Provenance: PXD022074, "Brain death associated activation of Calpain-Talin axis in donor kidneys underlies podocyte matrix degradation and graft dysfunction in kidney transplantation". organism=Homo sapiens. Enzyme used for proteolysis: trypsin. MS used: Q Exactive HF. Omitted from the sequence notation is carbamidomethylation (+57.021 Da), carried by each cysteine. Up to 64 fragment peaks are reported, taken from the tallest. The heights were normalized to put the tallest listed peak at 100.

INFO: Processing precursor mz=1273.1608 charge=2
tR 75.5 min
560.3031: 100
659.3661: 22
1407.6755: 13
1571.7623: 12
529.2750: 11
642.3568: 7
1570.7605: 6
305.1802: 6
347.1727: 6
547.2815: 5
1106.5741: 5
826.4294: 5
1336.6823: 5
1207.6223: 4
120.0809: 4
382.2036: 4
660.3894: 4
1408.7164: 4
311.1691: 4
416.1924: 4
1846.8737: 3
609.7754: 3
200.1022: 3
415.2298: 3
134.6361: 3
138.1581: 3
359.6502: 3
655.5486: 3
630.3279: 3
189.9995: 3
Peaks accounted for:
ion	m/z
y3 +SAK	305.1802
y6 +PSA	560.3031
y7 +V	659.3661
y12	1106.5741
y13 +T	1207.6223
y14 +E	1336.6823
y16 +YA	1570.7605
b3 +GAA	200.1022
b4 +F	347.1727
b6 +LS	547.2815
b6-18	529.2750
b7-18	642.3568
F immonium	120.0809
y16 iso1	1571.7623
Candidate peptides:
#1 GAAFLSITTIYAETGSGFVVPSASAK - 90%
Elemental formula: C116H181N27O37; Calculated mass: 2544.3112 Da; Mass error: -1.6 ppm; Share of listed intensity explained: 75%; Bonds covered: 10 of 25; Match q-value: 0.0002; From protein: 2,4-dienoyl-CoA reductase [(3E)-enoyl-CoA-producing], mitochondrial (DECR1, Q16698); Neutral mass: 2544.307 Da; Order not fixed by the main ion series: G1-A3, L5-S6, I7-I10, Y11-A12, G15-V19, P21-A23, S24-K26